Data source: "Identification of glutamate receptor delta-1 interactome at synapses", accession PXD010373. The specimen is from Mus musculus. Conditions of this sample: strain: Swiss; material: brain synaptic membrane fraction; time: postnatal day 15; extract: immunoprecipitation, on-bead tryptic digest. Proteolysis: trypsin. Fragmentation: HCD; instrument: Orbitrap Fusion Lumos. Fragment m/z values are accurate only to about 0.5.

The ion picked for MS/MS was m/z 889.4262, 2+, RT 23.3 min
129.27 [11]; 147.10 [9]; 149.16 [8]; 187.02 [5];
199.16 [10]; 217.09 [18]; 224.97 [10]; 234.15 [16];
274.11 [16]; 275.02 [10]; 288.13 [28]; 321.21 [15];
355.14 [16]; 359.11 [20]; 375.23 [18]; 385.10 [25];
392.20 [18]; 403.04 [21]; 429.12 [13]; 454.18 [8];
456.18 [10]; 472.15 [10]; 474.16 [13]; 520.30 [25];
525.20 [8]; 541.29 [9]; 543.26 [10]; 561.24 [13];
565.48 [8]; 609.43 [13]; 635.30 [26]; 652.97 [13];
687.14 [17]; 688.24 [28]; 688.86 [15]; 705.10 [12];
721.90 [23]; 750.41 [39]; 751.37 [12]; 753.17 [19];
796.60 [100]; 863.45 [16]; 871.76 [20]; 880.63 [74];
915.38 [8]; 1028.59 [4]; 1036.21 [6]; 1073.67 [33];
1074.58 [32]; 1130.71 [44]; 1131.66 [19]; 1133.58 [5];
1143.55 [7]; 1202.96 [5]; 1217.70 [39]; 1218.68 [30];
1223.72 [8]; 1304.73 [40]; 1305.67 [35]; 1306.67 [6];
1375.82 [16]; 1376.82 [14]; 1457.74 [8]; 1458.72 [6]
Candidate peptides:
1) ADSEASSGPLLDDKASSK, very strong
Modified residues: none; Elemental formula: C72H120N20O32; Precursor mass error: +0.1 ppm; Explained intensity: 73%; Bonds covered: 15 of 17; Protein: SLIT-ROBO Rho GTPase-activating protein 3 (Srgap3, Q812A2); Residues: 815-832; Neutral mass: 1776.838 Da
Peak labels:
147.10	y1
234.15	y2
321.21	y3
392.20	y4
520.30	y5
635.30	y6
750.41	y7
863.45	y8
1073.67	y10
1130.71	y11
1217.70	y12
609.43	y12^2
1304.73	y13
652.97	y13^2
1375.82	y14
753.17	y15^2
796.60	y16^2
187.02	b2
274.11	b3
403.04	b4
474.16	b5
561.24	b6
915.38	b10
1028.59	b11
1143.55	b12
1457.74	b15
217.09	y2-NH3
385.10	b4-H2O
456.18	b5-H2O
543.26	b6-H2O
375.23	a4 or y4-NH3
688.24	b8-NH3 or y14^2
880.63	prec-H2O^2
751.37	y7 isotope
1131.66	y11 isotope
1218.68	y12 isotope
1305.67	y13 isotope
1376.82	y14 isotope
1458.72	b15 isotope